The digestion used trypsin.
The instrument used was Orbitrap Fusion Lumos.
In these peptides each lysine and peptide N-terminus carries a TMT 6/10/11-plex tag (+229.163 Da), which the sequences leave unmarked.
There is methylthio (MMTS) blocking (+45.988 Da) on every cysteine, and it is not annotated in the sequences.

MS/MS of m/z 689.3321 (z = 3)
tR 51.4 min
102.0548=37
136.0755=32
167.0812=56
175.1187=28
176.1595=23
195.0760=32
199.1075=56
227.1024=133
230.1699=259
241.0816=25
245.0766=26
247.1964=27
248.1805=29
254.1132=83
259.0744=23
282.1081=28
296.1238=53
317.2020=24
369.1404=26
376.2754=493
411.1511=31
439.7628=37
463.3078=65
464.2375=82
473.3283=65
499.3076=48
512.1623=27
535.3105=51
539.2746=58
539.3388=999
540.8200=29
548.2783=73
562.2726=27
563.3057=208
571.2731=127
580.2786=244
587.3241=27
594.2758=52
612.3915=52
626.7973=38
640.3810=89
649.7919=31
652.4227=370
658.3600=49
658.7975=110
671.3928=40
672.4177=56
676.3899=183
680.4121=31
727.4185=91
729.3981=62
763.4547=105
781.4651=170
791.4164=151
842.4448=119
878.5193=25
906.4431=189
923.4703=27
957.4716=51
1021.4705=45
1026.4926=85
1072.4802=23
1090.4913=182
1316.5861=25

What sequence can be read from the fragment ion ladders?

The precursor ion at m/z 689.3321 carries charge 3+, so its neutral mass is 2064.974 Da.

y ladder as read from the C-terminus, with water plus a proton (19.018) as the base:
y1 376.2754: +357.2576 = K(+229.16)
y2 539.3388: +163.0634 = Y
y3 652.4227: +113.0839 = L/I
y4 781.4651: +129.0424 = E
y5 878.5193: +97.0542 = P
From: last y ion; to: whole peptide (MH+); difference: 1187.46 = residues not identified by this step

Stepping through the b ions from the N-terminus, beginning from a proton (1.007):
b1 317.2020: +316.1947 = S with the terminal +229.16
b2 464.2375: +147.0355 = M(+15.99)
b3 563.3057: +99.0682 = V
b4 676.3899: +113.0842 = L/I
b5 791.4164: +115.0265 = D
b6 906.4431: +115.0267 = D
b7 1021.4705: +115.0274 = D

Between the cleavages of b 1021.4705 and y 878.5193, by the precursor mass: 167.00 = S(+79.97)

The peptide that matches is SM(+15.99)VLDDDS(+79.97)PEIYK, with a calculated mass of 2064.973 Da. Telling L from I takes more than these masses.

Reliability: 99%
Fragment ions: Imm-E at 102.0548, Imm-Y at 136.0755, internal-PE-CO at 199.1075, internal-PE at 227.1024, cleaved tag at 230.1699, b1+ at 317.2020, y1+ at 376.2754, y5++ at 439.7628, b2+ at 464.2375, b3-CH4SO+ at 499.3076, a3+ at 535.3105, y2+ at 539.3388, b3+ at 563.3057, b4-CH4SO+ at 612.3915, y3+ at 652.4227, b4+ at 676.3899, b5-CH4SO+ at 727.4185, y4-H2O+ at 763.4547, y4+ at 781.4651, b5+ at 791.4164, b6-CH4SO+ at 842.4448, y5+ at 878.5193, b6+ at 906.4431, b7-CH4SO+ at 957.4716, b7+ at 1021.4705, b8-H3PO4+ at 1090.4913, b10-H3PO4+ at 1316.5861